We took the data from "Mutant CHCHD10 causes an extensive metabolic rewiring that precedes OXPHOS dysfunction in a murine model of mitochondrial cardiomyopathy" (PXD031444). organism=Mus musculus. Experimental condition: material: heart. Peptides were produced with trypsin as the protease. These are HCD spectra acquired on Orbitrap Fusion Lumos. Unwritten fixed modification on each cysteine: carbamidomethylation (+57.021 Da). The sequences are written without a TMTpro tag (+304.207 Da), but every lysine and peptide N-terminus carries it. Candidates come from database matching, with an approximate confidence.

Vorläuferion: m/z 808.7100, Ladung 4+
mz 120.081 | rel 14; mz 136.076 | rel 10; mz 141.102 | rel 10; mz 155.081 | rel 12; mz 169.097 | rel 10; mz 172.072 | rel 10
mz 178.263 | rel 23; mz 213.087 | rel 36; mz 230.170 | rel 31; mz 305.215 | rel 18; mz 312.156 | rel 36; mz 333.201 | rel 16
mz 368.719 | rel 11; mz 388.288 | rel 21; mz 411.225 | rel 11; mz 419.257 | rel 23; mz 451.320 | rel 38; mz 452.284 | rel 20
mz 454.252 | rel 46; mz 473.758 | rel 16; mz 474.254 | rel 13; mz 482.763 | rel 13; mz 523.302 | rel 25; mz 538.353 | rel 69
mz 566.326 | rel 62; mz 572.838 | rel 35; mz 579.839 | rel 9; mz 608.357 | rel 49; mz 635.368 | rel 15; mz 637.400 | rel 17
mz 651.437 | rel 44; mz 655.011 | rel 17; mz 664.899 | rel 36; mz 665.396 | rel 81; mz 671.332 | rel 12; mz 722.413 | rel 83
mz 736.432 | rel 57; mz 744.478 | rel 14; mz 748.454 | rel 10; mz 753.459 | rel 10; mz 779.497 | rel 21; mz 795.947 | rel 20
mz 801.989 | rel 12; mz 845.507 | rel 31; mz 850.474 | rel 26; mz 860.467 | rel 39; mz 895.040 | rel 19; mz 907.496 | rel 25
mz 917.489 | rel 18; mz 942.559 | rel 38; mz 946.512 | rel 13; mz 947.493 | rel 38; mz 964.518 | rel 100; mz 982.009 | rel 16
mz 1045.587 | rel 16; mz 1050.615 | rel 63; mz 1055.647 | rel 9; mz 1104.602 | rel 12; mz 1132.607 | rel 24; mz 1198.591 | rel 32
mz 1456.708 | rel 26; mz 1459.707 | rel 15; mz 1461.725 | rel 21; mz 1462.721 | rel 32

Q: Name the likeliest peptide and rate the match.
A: FNVANGGPAPDVVSDKIYQISK [99%]

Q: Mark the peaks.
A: {"964.518": "b7", "665.396": "b3", "538.353": "y2", "1050.615": "y13++", "566.326": "b2", "736.432": "b4", "651.437": "y3", "451.320": "y1", "947.493": "b7-NH3", "942.559": "y5", "213.087": "PD internal", "312.156": "PDV internal", "845.507": "y9++", "850.474": "b5", "907.496": "b6", "1132.607": "b9", "779.497": "y4", "452.284": "b1", "895.040": "y10++", "305.215": "whole tag", "637.400": "a3", "635.368": "SDK internal", "744.478": "y7++", "120.081": "immonium F", "946.512": "b7-H2O", "801.989": "y8++", "155.081": "GP internal", "411.225": "PDVV internal", "141.102": "PA-CO internal", "172.072": "NG internal", "748.454": "SDKI internal", "169.097": "PA internal", "136.076": "immonium Y", "1055.647": "y6"}

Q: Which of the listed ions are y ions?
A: y1, y2, y3, y4, y5, y6, y7, y8, y9, y10 and y13.